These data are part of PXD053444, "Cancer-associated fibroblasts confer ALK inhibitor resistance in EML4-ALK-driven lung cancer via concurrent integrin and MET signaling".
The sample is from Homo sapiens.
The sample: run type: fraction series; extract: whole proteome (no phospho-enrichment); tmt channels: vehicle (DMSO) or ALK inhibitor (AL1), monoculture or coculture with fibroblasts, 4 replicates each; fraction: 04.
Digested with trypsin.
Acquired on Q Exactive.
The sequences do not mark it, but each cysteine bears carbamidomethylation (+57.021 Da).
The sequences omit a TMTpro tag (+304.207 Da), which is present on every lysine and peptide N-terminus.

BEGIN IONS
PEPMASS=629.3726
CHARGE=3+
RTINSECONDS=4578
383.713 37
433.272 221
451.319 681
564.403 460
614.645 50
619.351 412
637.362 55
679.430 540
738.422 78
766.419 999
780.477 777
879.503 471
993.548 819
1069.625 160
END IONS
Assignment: QWFINITDIK (confidence 0.99)
Mods: only the fixed ones
Mass error: +0.1 ppm
Intensity explained: 95%
Observed mass: 1885.096 Da
Assigned peaks: 451.319: y1 | 564.403: y2 | 679.430: y3 | 780.477: y4 | 433.272: b1 | 619.351: b2 | 766.419: b3 | 879.503: b4 | 993.548: b5 | 738.422: a3